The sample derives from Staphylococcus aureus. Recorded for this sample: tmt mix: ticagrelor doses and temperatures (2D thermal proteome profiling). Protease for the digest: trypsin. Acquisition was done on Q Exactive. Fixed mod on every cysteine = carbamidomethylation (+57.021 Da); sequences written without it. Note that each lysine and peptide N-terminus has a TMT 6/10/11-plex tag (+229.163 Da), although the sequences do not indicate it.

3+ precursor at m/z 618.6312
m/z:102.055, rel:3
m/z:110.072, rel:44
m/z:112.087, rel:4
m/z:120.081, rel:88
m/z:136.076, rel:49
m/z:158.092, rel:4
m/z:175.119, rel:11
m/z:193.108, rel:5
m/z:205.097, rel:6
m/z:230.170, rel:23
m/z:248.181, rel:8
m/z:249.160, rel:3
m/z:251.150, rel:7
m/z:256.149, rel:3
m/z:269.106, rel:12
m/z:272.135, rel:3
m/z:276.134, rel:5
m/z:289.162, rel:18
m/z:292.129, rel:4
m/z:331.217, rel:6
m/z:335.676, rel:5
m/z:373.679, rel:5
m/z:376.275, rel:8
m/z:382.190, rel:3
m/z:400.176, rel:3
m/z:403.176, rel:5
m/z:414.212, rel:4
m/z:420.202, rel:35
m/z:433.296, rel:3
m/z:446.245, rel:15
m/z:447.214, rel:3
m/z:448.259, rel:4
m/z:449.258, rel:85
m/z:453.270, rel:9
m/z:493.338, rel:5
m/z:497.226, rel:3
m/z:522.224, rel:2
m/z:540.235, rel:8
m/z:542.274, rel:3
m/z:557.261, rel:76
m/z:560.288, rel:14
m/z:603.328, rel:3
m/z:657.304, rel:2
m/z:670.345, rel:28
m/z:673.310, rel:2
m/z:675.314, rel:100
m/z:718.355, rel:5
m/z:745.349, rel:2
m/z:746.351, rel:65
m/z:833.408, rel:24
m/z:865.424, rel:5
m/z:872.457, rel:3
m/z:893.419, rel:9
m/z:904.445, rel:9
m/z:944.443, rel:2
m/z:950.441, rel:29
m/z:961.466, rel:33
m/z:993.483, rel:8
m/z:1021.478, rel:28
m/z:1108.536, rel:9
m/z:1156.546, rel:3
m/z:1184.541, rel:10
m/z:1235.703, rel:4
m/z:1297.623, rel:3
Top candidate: TDNDAFGAYLHMGGR - 99%
Chemical formula: C77[13C]4H121N22[15N]O25S; Calculated monoisotopic mass: 1852.8729 Da; Mass error: -0.6 ppm; Matched intensity: 83%; Cleavages seen: 13 of 14; Species: Staphylococcus aureus; Stretches of unproven order: none
Matched peaks: 175.119 is y1 | 289.162 is y3 | 420.202 is y4 | 557.261 is y5 | 670.345 is y6 | 335.676 is y6 2+ | 833.408 is y7 | 904.445 is y8 | 961.466 is y9 | 1108.536 is y10 | 331.217 is b1 | 446.245 is b2 | 560.288 is b3 | 675.314 is b4 | 746.351 is b5 | 893.419 is b6 | 950.441 is b7 | 1021.478 is b8 | 1184.541 is b9 | 1297.623 is b10 | 158.092 is y1-NH3 | 272.135 is y3-NH3 | 403.176 is y4-NH3 | 540.235 is y5-NH3 | 944.443 is y9-NH3 | 542.274 is b3-H2O | 657.304 is b4-H2O | 718.355 is a5 | 865.424 is a6 | 993.483 is a8 | 1156.546 is a9 | 205.097 is int. FG | 251.150 is int. LH | 269.106 is int. HM | 276.134 is int. AFG | 292.129 is int. GAY | 382.190 is int. LHM | 414.212 is int. YLH | 110.072 is imm(H) | 112.087 is imm(R-NH3) | 120.081 is imm(F) | 136.076 is imm(Y) | 230.170 is cleaved tag